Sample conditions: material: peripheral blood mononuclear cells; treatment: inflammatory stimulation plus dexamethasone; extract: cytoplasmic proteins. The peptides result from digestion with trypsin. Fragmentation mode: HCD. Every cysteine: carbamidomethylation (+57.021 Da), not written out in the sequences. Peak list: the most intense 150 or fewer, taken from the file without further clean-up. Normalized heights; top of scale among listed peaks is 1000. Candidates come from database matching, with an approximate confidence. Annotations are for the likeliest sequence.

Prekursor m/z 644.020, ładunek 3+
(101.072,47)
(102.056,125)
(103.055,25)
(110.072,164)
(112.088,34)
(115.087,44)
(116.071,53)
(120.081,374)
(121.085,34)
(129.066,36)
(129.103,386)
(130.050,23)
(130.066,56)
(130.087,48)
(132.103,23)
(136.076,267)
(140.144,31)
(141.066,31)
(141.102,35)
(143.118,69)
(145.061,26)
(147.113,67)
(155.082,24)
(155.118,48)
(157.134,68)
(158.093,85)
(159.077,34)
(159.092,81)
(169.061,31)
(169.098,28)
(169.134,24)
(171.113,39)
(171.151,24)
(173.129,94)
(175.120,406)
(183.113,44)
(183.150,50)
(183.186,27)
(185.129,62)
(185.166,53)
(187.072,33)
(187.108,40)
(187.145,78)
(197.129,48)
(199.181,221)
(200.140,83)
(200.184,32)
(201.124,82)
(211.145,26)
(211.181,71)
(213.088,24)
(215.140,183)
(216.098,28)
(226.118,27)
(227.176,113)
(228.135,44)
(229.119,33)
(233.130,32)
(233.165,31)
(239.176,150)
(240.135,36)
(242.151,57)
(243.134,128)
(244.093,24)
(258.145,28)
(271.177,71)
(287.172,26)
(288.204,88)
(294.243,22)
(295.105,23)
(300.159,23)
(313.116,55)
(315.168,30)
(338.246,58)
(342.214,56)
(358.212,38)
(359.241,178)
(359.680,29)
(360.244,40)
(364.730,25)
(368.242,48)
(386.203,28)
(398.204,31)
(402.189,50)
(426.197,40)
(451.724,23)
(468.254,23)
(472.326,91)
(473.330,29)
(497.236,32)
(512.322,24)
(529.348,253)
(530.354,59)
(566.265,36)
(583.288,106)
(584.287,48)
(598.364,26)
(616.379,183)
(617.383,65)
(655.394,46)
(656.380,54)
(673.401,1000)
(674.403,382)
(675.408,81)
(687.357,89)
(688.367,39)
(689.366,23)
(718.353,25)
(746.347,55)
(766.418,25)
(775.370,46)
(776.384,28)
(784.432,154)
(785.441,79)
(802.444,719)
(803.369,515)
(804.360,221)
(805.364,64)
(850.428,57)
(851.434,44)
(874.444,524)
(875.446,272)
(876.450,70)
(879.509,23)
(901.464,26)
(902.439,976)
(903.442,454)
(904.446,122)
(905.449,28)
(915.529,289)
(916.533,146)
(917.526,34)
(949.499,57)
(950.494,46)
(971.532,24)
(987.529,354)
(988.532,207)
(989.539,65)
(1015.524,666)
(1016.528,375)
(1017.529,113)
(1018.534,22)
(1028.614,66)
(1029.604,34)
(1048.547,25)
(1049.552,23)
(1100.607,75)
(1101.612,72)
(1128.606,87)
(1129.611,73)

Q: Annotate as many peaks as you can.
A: y1 175.120, y2 288.204, y3 359.241, y4 472.326, y5 529.348, y6 616.379, y7 673.401, y8 802.444, y9 915.529, y10 1028.614, b4 468.254, b5 583.288, b6 746.347, b7 803.369, b7 2+ 402.189, b8 902.439, b8 2+ 451.724, b9 1015.524, b10 1128.606, y1-NH3 158.093, y2-NH3 271.177, y3-NH3 342.214, y5-NH3 512.322, y6-H2O 598.364, y7-H2O 655.394, y7-NH3 656.380, y8-H2O 784.432, b4-NH3 2+ 226.118, a2 197.129, a6 718.353, a7 775.370, a8 874.444, a9 987.529, a10 1100.607, int GL-CO 143.118, int GS 145.061, int LA-CO 157.134, int EG-CO 159.077, int EG-H2O 169.061, int GL 171.113, int IS-CO 173.129, int IS-H2O 183.113, int LA 185.129, int EG 187.072, int LL-CO 199.181, int IS 201.124, int LE-CO 215.140, int LL 227.176, int SGL-H2O 240.135, int GLA 242.151, int LE 243.134, int SGL 258.145, int GSGL 315.168, Q immonium 101.072, E immonium 102.056, R-NH3 immonium 112.088, Y immonium 136.076, int LL-CO isotope 200.184, y3 isotope 360.244, y4 isotope 473.330, y5 isotope 530.354, b5 isotope 584.287, y6 isotope 617.383, y7 isotope 674.403, y7 2nd isotope 675.408, y8-H2O isotope 785.441, a8 isotope 875.446, a8 2nd isotope 876.450, b8 isotope 903.442, b8 2nd isotope 904.446, b8 3rd isotope 905.449, y9 isotope 916.533, a9 isotope 988.532, a9 2nd isotope 989.539, b9 isotope 1016.528, b9 2nd isotope 1017.529, b9 3rd isotope 1018.534, a10 isotope 1101.612, b10 isotope 1129.611

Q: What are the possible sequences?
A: [Gln->pyro-Glu]-QISRDYGVLLEGSGLALR
Probability correct: 0.99